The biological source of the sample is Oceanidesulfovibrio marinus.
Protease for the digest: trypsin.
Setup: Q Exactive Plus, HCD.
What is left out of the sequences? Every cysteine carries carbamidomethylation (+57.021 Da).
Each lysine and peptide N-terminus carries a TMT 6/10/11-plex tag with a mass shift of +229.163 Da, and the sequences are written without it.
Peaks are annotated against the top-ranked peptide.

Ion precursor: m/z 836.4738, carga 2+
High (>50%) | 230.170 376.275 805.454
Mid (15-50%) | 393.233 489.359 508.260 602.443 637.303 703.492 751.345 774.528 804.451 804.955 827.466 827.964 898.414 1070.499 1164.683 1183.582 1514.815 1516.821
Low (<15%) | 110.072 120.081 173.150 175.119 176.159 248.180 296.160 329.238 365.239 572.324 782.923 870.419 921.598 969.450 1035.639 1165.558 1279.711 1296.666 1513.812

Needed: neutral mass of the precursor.
M = (m/z − 1.00728) × 2 = 1670.933 Da.

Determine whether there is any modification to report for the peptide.
No, none to report.

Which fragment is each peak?
y1 = 376.28, y2 = 489.36, y3 = 602.44, y4 = 703.49, y5 = 774.53, y6 = 921.60, y7 = 1035.64, y8 = 1164.68, y9 = 1279.71, b1 = 393.23, b2 = 508.26, b3 = 637.30, b4 = 751.35, b5 = 898.41, b6 = 969.45, b7 = 1070.50, b8 = 1183.58, b9 = 1296.67, a1 = 365.24, a5 = 870.42, precursor-H2O^2+ = 827.47, precursor-NH3^2+ = 827.96, immonium F = 120.08, tag ion = 230.17

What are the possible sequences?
{"YDENFATIIK": "99%"}